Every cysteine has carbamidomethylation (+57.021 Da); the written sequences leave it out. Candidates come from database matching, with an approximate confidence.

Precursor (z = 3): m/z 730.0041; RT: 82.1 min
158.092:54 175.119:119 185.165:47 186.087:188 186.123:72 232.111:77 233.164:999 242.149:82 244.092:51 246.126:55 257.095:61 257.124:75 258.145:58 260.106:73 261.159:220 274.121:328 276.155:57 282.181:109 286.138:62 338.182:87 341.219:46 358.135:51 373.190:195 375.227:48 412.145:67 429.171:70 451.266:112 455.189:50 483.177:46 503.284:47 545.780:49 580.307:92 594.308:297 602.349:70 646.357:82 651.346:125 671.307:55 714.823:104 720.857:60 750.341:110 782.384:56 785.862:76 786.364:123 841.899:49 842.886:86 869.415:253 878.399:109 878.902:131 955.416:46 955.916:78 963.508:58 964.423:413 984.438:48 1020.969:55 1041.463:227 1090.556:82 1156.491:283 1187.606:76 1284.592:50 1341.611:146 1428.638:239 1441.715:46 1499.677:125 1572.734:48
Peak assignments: 175.12 y1 | 338.18 y2 | 451.27 y3 | 580.31 y4 | 651.35 y5 | 782.38 y6 | 869.42 y7 | 984.44 y8 | 1041.46 y9 | 1156.49 y10 | 1284.59 y11 | 1341.61 y12 | 671.31 y12^2 | 1428.64 y13 | 714.82 y13^2 | 1499.68 y14 | 750.34 y14^2 | 785.86 y15^2 | 842.89 y16^2 | 878.40 y17^2 | 964.42 y19^2 | 1020.97 y20^2 | 261.16 b2 | 158.09 y1-17 | 955.42 y19-18^2 | 955.92 y19-17^2 | 233.16 a2 | 186.09 internal AN | 186.12 internal GK | 244.09 internal GDA | 257.12 internal ANA | 286.14 internal LGD | 358.14 internal GDAN | 786.36 y15^2 13C | 878.90 y17^2 13C
Call: FLGDANAASGKDGDSMAEIYR (confident)
Chemical formula: C92H142N26O34S; Mass error: +0.1 ppm; Bond coverage: 19 of 20; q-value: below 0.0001; Source protein: Zinc metalloprotease (SPO1668, Q5LSU8); Position in protein: 81-101; Neutral mass: 2186.990 Da

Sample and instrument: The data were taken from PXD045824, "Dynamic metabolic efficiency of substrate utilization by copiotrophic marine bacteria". Organisms in this study: Alteromonas macleodii and Ruegeria pomeroyi DSS-3. The sample: strain: DSS-3; material: cells; medium: acetate. The sample was digested using trypsin. Instrument | Orbitrap Fusion.